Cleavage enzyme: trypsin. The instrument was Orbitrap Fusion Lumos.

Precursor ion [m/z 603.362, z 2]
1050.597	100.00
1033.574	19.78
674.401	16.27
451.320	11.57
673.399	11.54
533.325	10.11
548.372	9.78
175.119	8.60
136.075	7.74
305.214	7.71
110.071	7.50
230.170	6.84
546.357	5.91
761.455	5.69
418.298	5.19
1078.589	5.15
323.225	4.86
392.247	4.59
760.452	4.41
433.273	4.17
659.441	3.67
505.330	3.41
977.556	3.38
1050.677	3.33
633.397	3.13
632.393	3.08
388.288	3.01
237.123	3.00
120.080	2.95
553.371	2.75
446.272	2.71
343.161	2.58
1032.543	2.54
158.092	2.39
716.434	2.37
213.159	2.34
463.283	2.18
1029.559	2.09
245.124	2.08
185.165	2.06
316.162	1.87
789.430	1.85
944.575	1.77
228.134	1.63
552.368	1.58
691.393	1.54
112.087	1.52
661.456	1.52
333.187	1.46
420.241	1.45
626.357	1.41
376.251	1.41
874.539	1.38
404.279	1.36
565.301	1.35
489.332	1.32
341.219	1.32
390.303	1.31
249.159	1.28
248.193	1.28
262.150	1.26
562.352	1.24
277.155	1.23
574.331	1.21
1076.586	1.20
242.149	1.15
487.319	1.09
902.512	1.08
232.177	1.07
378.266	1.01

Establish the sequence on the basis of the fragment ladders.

Taking the precursor at m/z 603.362 with its charge of 2+, we get a neutral mass of 1204.709 Da.

For the y series, read from the C-terminus and start from water plus a proton (19.018):
y1 175.119: +156.101 = R
y2 262.150: +87.031 = S
y3 333.187: +71.037 = A
y4 446.272: +113.085 = L/I
y5 574.331: +128.059 = Q
y6 673.399: +99.068 = V
Gap between the last y ion and the whole peptide (MH+): 532.32 = possibly D + L/I, or E + V, or M + P, after taking off the terminal +304.21 (order not shown)

We read the b series from the N-terminus, starting from a proton (1.007):
b1 418.298: +417.291 = L/I with the terminal +304.21
b2 533.325: +115.027 = D
b3 632.393: +99.068 = V
b4 760.452: +128.059 = Q
b6 944.575: +184.123 = possibly A + L/I (order not shown)
Gap between the last b ion and the whole peptide (MH+, less water): 243.13 = possibly R + S (order not shown)

Calculated mass 1204.710 Da; matched peptide (tmtpro)-LDVQLASR. These steps cannot tell L from I.

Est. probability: 0.99
Explained peaks:
imm R-NH3	112.09
y1-NH3	158.09
y1	175.12
y2-NH3	245.12
y2	262.15
intact tag	305.21
y3-NH3	316.16
y3	333.19
a1	390.30
b1	418.30
y4	446.27
a2	505.33
b2	533.33
y5	574.33
b3	632.39
y6	673.40
b4	760.45
b6	944.58